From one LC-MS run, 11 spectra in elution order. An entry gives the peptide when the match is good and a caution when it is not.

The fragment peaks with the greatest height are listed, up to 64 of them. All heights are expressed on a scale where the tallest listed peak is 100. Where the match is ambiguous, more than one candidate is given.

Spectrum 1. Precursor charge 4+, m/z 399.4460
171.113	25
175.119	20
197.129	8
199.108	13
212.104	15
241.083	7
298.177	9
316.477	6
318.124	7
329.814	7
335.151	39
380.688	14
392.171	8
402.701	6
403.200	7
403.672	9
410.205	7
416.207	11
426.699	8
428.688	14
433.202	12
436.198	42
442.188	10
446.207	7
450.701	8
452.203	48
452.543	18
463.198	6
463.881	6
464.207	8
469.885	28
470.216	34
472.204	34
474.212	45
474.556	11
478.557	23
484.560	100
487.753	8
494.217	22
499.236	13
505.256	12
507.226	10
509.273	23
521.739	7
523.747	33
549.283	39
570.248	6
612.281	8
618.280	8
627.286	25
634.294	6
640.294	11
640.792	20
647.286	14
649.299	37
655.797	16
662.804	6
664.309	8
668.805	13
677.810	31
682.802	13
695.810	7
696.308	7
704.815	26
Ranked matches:
#1 VPTPNVSVVDLTC(cam)R plus a calcium ion in place of two protons (+37.947 Da), site not determined | 90%
Peak identities:
171.113	25	?
175.119	20	y1
197.129	8	b2
199.108	13	?
212.104	15	?
241.083	7	?
298.177	9	b3
316.477	6	?
318.124	7	y2-NH3
329.814	7	?
335.151	39	y2
380.688	14	?
392.171	8	?
402.701	6	?
403.200	7	?
403.672	9	?
410.205	7	internal PTPN
416.207	11	?
426.699	8	?
428.688	14	?
433.202	12	?
436.198	42	y3
442.188	10	y7-NH3^2+
446.207	7	?
450.701	8	y7^2+
452.203	48	?
452.543	18	?
463.198	6	?
463.881	6	?
464.207	8	?
469.885	28	?
470.216	34	?
472.204	34	?
474.212	45	?
474.556	11	?
478.557	23	?
484.560	100	?
487.753	8	?
494.217	22	y8^2+
499.236	13	?
505.256	12	?
507.226	10	?
509.273	23	b5
521.739	7	?
523.747	33	?
549.283	39	y4
570.248	6	?
612.281	8	?
618.280	8	?
627.286	25	?
634.294	6	?
640.294	11	y11-H2O^2+
640.792	20	y11-NH3^2+
647.286	14	?
649.299	37	y11^2+
655.797	16	?
662.804	6	?
664.309	8	?
668.805	13	?
677.810	31	?
682.802	13	?
695.810	7	?
696.308	7	?
704.815	26	?

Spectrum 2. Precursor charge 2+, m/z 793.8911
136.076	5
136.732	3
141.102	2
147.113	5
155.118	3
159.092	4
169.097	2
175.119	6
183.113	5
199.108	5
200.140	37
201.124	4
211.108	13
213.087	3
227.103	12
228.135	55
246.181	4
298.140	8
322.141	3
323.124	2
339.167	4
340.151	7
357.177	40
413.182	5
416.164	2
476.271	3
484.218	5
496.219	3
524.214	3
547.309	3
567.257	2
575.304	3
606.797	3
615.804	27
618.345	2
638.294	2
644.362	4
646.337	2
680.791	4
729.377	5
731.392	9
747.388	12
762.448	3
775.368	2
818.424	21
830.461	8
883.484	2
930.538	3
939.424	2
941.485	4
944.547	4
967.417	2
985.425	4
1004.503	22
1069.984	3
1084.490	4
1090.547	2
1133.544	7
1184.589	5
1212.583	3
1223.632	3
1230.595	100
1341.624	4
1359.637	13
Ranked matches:
#1 NLEPEWAT(fo)AATEVK | 85%
Monoisotopic mass: 1585.7624 Da | Precursor mass error: +3.3 ppm | Bonds covered: 11 of 13
Peak identities:
136.076	5	?
136.732	3	?
141.102	2	?
147.113	5	y1
155.118	3	?
159.092	4	imm W
169.097	2	?
175.119	6	?
183.113	5	?
199.108	5	internal EP-CO
200.140	37	a2
201.124	4	?
211.108	13	b2-NH3
213.087	3	?
227.103	12	internal EP
228.135	55	b2
246.181	4	y2
298.140	8	?
322.141	3	?
323.124	2	?
339.167	4	b3-H2O
340.151	7	b3-NH3
357.177	40	b3
413.182	5	internal PEW
416.164	2	?
476.271	3	y4
484.218	5	internal PEWA
496.219	3	?
524.214	3	?
547.309	3	y5
567.257	2	?
575.304	3	?
606.797	3	y11-H2O^2+
615.804	27	y11^2+
618.345	2	y6
638.294	2	?
644.362	4	?
646.337	2	?
680.791	4	?
729.377	5	y7-H2O
731.392	9	?
747.388	12	y7
762.448	3	?
775.368	2	?
818.424	21	y8
830.461	8	?
883.484	2	?
930.538	3	?
939.424	2	?
941.485	4	?
944.547	4	?
967.417	2	?
985.425	4	?
1004.503	22	y9
1069.984	3	?
1084.490	4	?
1090.547	2	?
1133.544	7	y10
1184.589	5	?
1212.583	3	y11-H2O
1223.632	3	?
1230.595	100	y11
1341.624	4	y12-H2O
1359.637	13	y12

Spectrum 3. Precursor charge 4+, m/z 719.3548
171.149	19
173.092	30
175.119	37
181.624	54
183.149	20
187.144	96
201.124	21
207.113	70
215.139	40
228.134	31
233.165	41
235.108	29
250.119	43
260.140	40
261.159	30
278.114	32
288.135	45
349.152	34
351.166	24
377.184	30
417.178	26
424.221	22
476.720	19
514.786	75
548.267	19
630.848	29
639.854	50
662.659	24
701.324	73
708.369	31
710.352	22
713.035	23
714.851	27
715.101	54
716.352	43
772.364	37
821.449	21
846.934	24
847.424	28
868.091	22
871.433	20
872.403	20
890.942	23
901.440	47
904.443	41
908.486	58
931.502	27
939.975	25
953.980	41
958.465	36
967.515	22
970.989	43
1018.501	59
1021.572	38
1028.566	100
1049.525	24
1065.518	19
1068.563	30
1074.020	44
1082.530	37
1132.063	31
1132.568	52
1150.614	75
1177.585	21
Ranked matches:
#1 TATSLAEGLSLVVSPDSIHSVAPENEGR with a potassium ion in place of a proton (+37.956 Da) (unlocalised) | 40%
#2 AYNYVVQEVDGYHAFQTLTHIYNK at M+1 | 10%
Peak identities under the best match:
171.149	19	?
173.092	30	b2
175.119	37	y1
181.624	54	?
183.149	20	?
187.144	96	?
201.124	21	?
207.113	70	?
215.139	40	?
228.134	31	?
233.165	41	?
235.108	29	?
250.119	43	?
260.140	40	?
261.159	30	?
278.114	32	?
288.135	45	?
349.152	34	?
351.166	24	y6^2+
377.184	30	?
417.178	26	?
424.221	22	?
476.720	19	?
514.786	75	?
548.267	19	y10^2+
630.848	29	?
639.854	50	?
662.659	24	?
701.324	73	y6
708.369	31	?
710.352	22	?
713.035	23	?
714.851	27	p-H2O^4+
715.101	54	p-NH3^4+
716.352	43	?
772.364	37	y7
821.449	21	?
846.934	24	?
847.424	28	y16^2+
868.091	22	?
871.433	20	y8
872.403	20	?
890.942	23	?
901.440	47	y26^3+
904.443	41	?
908.486	58	?
931.502	27	?
939.975	25	?
953.980	41	?
958.465	36	y9
967.515	22	?
970.989	43	?
1018.501	59	?
1021.572	38	?
1028.566	100	?
1049.525	24	?
1065.518	19	?
1068.563	30	?
1074.020	44	?
1082.530	37	b11
1132.063	31	?
1132.568	52	?
1150.614	75	?
1177.585	21	?

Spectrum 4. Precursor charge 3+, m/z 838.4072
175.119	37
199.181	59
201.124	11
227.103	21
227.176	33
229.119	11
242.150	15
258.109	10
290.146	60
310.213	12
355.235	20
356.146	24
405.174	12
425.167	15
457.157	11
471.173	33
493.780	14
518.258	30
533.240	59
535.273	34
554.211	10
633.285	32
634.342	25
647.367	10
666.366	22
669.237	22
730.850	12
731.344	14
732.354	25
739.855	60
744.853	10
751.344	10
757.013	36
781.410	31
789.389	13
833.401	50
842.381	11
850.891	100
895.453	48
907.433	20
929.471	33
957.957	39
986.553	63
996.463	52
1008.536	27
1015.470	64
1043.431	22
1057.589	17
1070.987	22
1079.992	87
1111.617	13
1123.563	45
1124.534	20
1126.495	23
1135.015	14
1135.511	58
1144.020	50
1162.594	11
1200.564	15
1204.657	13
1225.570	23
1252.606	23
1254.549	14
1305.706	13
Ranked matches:
#1 ILQEDTLPDLQTQYTVDIDDR, carrying a sodium ion in place of a proton (+21.982 Da) at an undetermined site | 90%
Peak identities:
175.119	37	y1
199.181	59	a2
201.124	11	internal TV
227.103	21	?
227.176	33	b2
229.119	11	internal DI
242.150	15	internal LQ
258.109	10	internal QE
290.146	60	y2
310.213	12	?
355.235	20	b3
356.146	24	?
405.174	12	y3
425.167	15	?
457.157	11	?
471.173	33	?
493.780	14	?
518.258	30	y4
533.240	59	?
535.273	34	?
554.211	10	?
633.285	32	y5
634.342	25	?
647.367	10	?
666.366	22	?
669.237	22	?
730.850	12	?
731.344	14	?
732.354	25	y6
739.855	60	?
744.853	10	?
751.344	10	?
757.013	36	?
781.410	31	?
789.389	13	?
833.401	50	y7
842.381	11	y14-NH3^2+
850.891	100	y14^2+
895.453	48	?
907.433	20	y15^2+
929.471	33	?
957.957	39	y16^2+
986.553	63	?
996.463	52	y8
1008.536	27	?
1015.470	64	y17^2+
1043.431	22	?
1057.589	17	?
1070.987	22	y18-H2O^2+
1079.992	87	y18^2+
1111.617	13	?
1123.563	45	?
1124.534	20	?
1126.495	23	?
1135.015	14	y19-H2O^2+
1135.511	58	y19-NH3^2+
1144.020	50	y19^2+
1162.594	11	?
1200.564	15	y20^2+
1204.657	13	?
1225.570	23	y10
1252.606	23	?
1254.549	14	?
1305.706	13	?

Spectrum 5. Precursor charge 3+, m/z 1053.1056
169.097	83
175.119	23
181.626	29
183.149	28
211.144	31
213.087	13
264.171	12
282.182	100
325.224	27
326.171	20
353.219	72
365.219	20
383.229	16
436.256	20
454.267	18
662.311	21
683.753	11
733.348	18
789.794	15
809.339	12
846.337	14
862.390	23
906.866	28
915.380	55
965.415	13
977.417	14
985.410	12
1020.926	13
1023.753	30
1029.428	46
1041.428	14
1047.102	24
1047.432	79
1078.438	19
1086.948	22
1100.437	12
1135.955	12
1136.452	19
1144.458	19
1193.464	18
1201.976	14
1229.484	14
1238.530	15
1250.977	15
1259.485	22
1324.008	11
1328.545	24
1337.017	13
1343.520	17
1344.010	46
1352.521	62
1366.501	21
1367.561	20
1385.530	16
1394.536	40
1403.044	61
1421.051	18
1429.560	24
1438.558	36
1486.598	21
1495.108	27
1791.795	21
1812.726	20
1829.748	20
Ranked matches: unassigned

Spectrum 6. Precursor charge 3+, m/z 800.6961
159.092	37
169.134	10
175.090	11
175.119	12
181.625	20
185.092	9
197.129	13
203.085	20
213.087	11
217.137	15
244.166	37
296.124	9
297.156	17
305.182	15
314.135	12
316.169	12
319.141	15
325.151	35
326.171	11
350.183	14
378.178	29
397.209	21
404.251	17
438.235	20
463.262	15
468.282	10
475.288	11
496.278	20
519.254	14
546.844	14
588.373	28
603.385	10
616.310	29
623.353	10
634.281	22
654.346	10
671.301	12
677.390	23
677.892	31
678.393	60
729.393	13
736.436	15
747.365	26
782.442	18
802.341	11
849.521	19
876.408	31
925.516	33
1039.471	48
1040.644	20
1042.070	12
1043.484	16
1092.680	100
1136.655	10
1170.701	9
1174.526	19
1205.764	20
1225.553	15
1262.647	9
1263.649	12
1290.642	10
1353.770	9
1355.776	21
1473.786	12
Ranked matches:
#1 SPETQQMLQMWYELDEQSR at M+1 | 99%
Monoisotopic mass: 2398.0569 Da | Bonds covered: 12 of 18
Peak identities:
159.092	37	imm W
169.134	10	?
175.090	11	?
175.119	12	y1
181.625	20	?
185.092	9	b2
197.129	13	?
203.085	20	?
213.087	11	?
217.137	15	?
244.166	37	?
296.124	9	b3-H2O
297.156	17	?
305.182	15	?
314.135	12	b3
316.169	12	?
319.141	15	?
325.151	35	?
326.171	11	?
350.183	14	?
378.178	29	?
397.209	21	?
404.251	17	?
438.235	20	?
463.262	15	?
468.282	10	?
475.288	11	?
496.278	20	?
519.254	14	y4
546.844	14	?
588.373	28	?
603.385	10	?
616.310	29	?
623.353	10	?
634.281	22	y5
654.346	10	?
671.301	12	b6
677.390	23	?
677.892	31	?
678.393	60	?
729.393	13	?
736.436	15	?
747.365	26	y6
782.442	18	?
802.341	11	b7
849.521	19	?
876.408	31	y7
925.516	33	?
1039.471	48	y8
1040.644	20	?
1042.070	12	?
1043.484	16	b9
1092.680	100	?
1136.655	10	?
1170.701	9	?
1174.526	19	b10
1205.764	20	?
1225.553	15	y9
1262.647	9	?
1263.649	12	?
1290.642	10	?
1353.770	9	?
1355.776	21	?
1473.786	12	?

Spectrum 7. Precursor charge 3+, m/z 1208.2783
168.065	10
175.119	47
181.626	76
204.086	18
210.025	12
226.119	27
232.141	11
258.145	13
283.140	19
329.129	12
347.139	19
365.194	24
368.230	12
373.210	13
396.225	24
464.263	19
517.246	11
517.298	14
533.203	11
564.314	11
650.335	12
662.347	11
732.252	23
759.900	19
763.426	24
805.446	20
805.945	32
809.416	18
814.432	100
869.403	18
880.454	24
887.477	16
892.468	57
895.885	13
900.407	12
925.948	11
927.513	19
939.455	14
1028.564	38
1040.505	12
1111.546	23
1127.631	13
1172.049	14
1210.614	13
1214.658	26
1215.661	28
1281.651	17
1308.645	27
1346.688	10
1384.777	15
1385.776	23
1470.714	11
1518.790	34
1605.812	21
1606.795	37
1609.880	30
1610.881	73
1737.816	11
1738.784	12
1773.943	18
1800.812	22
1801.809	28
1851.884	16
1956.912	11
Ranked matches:
#1 VHQVWLEPEGMDSDLIYPQGLSVTLPAELQEK at M+1 | 60%
#2 VHQVWLEPEGMDSDLIYPQ(deam)GLSVTLPAELQEK | 20%
Peak identities under the best match:
168.065	10	?
175.119	47	?
181.626	76	?
204.086	18	?
210.025	12	?
226.119	27	?
232.141	11	?
258.145	13	y2-H2O
283.140	19	internal PQG
329.129	12	?
347.139	19	?
365.194	24	b3
368.230	12	?
373.210	13	b6-H2O^2+
396.225	24	internal PQGL
464.263	19	b4
517.246	11	?
517.298	14	y4
533.203	11	?
564.314	11	y10^2+
650.335	12	b5
662.347	11	?
732.252	23	?
759.900	19	?
763.426	24	b6
805.446	20	y15^2+
805.945	32	y15^2+ isotope
809.416	18	?
814.432	100	y7
869.403	18	?
880.454	24	?
887.477	16	?
892.468	57	b7
895.885	13	?
900.407	12	?
925.948	11	?
927.513	19	y8
939.455	14	?
1028.564	38	y9
1040.505	12	?
1111.546	23	?
1127.631	13	y10
1172.049	14	?
1210.614	13	?
1214.658	26	y11
1215.661	28	y11 isotope
1281.651	17	?
1308.645	27	y24-NH3^2+
1346.688	10	?
1384.777	15	y13
1385.776	23	y13 isotope
1470.714	11	?
1518.790	34	?
1605.812	21	?
1606.795	37	?
1609.880	30	y15
1610.881	73	y15 isotope
1737.816	11	?
1738.784	12	?
1773.943	18	?
1800.812	22	?
1801.809	28	?
1851.884	16	?
1956.912	11	?

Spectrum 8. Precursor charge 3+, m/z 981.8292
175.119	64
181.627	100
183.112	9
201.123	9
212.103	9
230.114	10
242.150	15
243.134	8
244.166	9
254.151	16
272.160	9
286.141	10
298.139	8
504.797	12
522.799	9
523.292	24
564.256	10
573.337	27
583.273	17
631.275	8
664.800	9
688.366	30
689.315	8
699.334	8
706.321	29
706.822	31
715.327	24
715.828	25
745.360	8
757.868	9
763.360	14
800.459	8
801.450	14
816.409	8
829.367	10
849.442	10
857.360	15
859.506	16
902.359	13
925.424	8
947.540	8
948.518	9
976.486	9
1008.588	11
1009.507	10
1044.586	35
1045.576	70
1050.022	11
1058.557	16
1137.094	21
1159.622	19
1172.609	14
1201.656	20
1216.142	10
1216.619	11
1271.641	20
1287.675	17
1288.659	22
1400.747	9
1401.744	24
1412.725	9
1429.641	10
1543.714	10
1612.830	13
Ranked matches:
#1 LGDPAEYAHM(ox)VQTIIENPFLN(deam)GEVIR | 98%
Monoisotopic mass: 2942.4484 Da | Precursor mass error: +5.9 ppm | Bonds covered: 13 of 25
Peak identities:
175.119	64	y1
181.627	100	?
183.112	9	?
201.123	9	?
212.103	9	internal NP
230.114	10	internal QT
242.150	15	?
243.134	8	internal IE
244.166	9	?
254.151	16	?
272.160	9	?
286.141	10	b3
298.139	8	internal PAE
504.797	12	?
522.799	9	?
523.292	24	y9^2+
564.256	10	?
573.337	27	y5
583.273	17	b6
631.275	8	?
664.800	9	b12^2+
688.366	30	y6
689.315	8	?
699.334	8	?
706.321	29	b13-H2O^2+
706.822	31	b13-NH3^2+
715.327	24	b13^2+
715.828	25	b13^2+ isotope
745.360	8	?
757.868	9	?
763.360	14	b14-NH3^2+
800.459	8	?
801.450	14	y7
816.409	8	?
829.367	10	?
849.442	10	?
857.360	15	?
859.506	16	?
902.359	13	?
925.424	8	?
947.540	8	?
948.518	9	y8
976.486	9	?
1008.588	11	?
1009.507	10	?
1044.586	35	?
1045.576	70	y9
1050.022	11	?
1058.557	16	?
1137.094	21	?
1159.622	19	y10
1172.609	14	?
1201.656	20	?
1216.142	10	?
1216.619	11	?
1271.641	20	y11-NH3
1287.675	17	?
1288.659	22	y11
1400.747	9	?
1401.744	24	y12
1412.725	9	?
1429.641	10	b13
1543.714	10	?
1612.830	13	?

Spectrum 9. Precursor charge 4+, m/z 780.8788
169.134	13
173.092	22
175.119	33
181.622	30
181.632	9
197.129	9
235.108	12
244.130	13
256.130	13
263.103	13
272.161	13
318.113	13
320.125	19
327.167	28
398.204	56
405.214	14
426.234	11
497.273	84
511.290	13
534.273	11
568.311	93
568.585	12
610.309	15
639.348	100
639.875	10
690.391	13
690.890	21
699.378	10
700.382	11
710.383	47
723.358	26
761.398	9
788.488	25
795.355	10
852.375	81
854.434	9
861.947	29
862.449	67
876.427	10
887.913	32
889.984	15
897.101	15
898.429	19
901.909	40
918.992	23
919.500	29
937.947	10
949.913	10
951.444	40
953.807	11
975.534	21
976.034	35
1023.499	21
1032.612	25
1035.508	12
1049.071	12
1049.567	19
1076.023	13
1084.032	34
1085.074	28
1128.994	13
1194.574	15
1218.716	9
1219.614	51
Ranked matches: unknown

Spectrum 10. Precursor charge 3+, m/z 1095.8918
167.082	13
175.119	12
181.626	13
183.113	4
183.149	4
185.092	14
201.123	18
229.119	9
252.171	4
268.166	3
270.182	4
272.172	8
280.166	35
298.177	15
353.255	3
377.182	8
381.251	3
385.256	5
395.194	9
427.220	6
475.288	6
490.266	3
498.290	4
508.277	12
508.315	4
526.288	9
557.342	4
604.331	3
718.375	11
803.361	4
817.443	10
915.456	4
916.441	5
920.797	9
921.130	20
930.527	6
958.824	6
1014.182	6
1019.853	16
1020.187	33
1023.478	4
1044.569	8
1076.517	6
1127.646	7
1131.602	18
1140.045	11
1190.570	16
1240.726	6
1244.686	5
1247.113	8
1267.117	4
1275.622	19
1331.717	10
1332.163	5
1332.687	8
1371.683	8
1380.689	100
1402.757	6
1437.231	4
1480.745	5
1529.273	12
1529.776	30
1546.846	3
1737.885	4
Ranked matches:
#1 EVPSLPLGLTGAFEDTSFASLSNLVNENTLK and a sodium ion in place of a proton (+21.982 Da), position not fixed by the fragments | 90%
Peak identities:
167.082	13	internal PS-H2O
175.119	12	?
181.626	13	?
183.113	4	?
183.149	4	?
185.092	14	internal PS
201.123	18	a2
229.119	9	b2
252.171	4	?
268.166	3	internal PLG
270.182	4	?
272.172	8	?
280.166	35	?
298.177	15	a3
353.255	3	?
377.182	8	internal TGAF
381.251	3	internal LPLG
385.256	5	?
395.194	9	b4-H2O
427.220	6	?
475.288	6	y4
490.266	3	?
498.290	4	a5
508.277	12	b5-H2O
508.315	4	internal PSLPL
526.288	9	b5
557.342	4	?
604.331	3	y5
718.375	11	y6
803.361	4	?
817.443	10	y7
915.456	4	?
916.441	5	?
920.797	9	?
921.130	20	?
930.527	6	y8
958.824	6	?
1014.182	6	?
1019.853	16	y29^3+
1020.187	33	y29^3+ isotope
1023.478	4	?
1044.569	8	y9
1076.517	6	?
1127.646	7	?
1131.602	18	y10
1140.045	11	y21^2+
1190.570	16	y22^2+
1240.726	6	?
1244.686	5	y11
1247.113	8	y23^2+
1267.117	4	y24-NH3^2+
1275.622	19	y24^2+
1331.717	10	y12
1332.163	5	y25^2+
1332.687	8	?
1371.683	8	y26-H2O^2+
1380.689	100	y26^2+
1402.757	6	y13
1437.231	4	y27^2+
1480.745	5	y28^2+
1529.273	12	y29^2+
1529.776	30	y29^2+ isotope
1546.846	3	?
1737.885	4	?

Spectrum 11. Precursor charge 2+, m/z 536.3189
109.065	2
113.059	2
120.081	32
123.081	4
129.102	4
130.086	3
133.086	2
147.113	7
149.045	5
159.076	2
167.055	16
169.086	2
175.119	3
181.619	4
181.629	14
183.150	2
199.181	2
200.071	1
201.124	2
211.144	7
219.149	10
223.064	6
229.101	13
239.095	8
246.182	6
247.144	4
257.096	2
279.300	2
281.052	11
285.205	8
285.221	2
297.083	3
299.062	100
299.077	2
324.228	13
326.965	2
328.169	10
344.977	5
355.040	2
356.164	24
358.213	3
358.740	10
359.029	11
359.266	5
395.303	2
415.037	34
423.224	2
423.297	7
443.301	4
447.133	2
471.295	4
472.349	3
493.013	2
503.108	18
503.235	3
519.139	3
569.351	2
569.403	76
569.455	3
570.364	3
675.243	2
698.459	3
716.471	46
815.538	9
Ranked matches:
#1 C(pyrocam)LVFPLIVK | 75%
Peak identities:
109.065	2	?
113.059	2	?
120.081	32	imm F
123.081	4	?
129.102	4	y1-H2O
130.086	3	y1-NH3
133.086	2	?
147.113	7	y1
149.045	5	?
159.076	2	?
167.055	16	?
169.086	2	?
175.119	3	?
181.619	4	?
181.629	14	?
183.150	2	internal PL-CO
199.181	2	?
200.071	1	?
201.124	2	?
211.144	7	internal PL
219.149	10	internal VF-CO
223.064	6	?
229.101	13	a2
239.095	8	?
246.182	6	y2
247.144	4	internal VF
257.096	2	b2
279.300	2	?
281.052	11	?
285.205	8	y5^2+
285.221	2	?
297.083	3	?
299.062	100	?
299.077	2	?
324.228	13	internal PLI
326.965	2	?
328.169	10	a3
344.977	5	?
355.040	2	?
356.164	24	b3
358.213	3	internal FPL
358.740	10	y6^2+
359.029	11	?
359.266	5	y3
395.303	2	?
415.037	34	?
423.224	2	?
423.297	7	internal PLIV
443.301	4	?
447.133	2	?
471.295	4	internal FPLI
472.349	3	y4
493.013	2	?
503.108	18	?
503.235	3	b4
519.139	3	?
569.351	2	?
569.403	76	y5
569.455	3	?
570.364	3	?
675.243	2	?
698.459	3	?
716.471	46	y6
815.538	9	y7

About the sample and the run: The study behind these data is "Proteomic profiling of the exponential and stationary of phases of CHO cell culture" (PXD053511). The sample originates from Cricetulus griseus. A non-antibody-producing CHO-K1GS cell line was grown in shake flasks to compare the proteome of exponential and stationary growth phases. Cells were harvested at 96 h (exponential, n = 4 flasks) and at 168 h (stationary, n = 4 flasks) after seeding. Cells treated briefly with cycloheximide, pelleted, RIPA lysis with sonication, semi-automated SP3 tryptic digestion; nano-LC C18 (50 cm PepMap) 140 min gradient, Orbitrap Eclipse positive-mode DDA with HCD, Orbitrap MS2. Conditions of this sample: strain: CHO-K1GS (non-antibody producing); material: cell pellet; medium: CD FortiCHO with 4 mM L-glutamine; treatment: cycloheximide before harvest; dose: 100 µg/ml for 5 min; time: 96 h (exponential phase). The protease here was trypsin. How were the spectra acquired? On Orbitrap Eclipse, using HCD.